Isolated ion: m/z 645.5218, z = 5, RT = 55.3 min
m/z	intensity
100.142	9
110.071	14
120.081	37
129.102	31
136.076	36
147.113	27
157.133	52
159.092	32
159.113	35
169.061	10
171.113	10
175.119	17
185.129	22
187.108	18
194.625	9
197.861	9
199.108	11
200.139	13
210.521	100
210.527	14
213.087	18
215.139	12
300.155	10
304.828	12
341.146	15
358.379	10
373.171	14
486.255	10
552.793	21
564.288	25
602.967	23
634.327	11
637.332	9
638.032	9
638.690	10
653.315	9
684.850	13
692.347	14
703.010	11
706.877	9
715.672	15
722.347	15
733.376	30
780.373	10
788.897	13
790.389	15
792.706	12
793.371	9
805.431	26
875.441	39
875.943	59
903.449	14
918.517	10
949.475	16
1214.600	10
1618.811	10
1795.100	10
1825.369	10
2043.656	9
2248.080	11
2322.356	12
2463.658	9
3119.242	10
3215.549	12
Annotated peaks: 175.119 is y1, 692.347 is y5, 634.327 is y10^2, 684.850 is y11^2, 733.376 is y12^2, 903.449 is y15^2, 185.129 is b2, 722.347 is b7, 949.475 is b9, 788.897 is y13-17^2, 157.133 is a2, 110.071 is Imm-H
Possible sequences:
- LAEGHDVINLGQGNPDQPTPEHIVEEMKR (90%)
Modified residues: none | Error: -0.0 ppm | Share of listed intensity explained: 20% | Backbone bonds with an ion: 9 of 28 | Protein's organism: Bacillus subtilis | Precursor neutral mass: 3222.573 Da | Stretches of unproven order: L1-A2, E3-V7, I8-N9, L10-N14, P15-Q17, P20-V24, E25-K28

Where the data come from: Sample from Bacillus subtilis subsp. subtilis str. 168. Digestion was done with trypsin. Measurements were performed with Q Exactive HF as the instrument.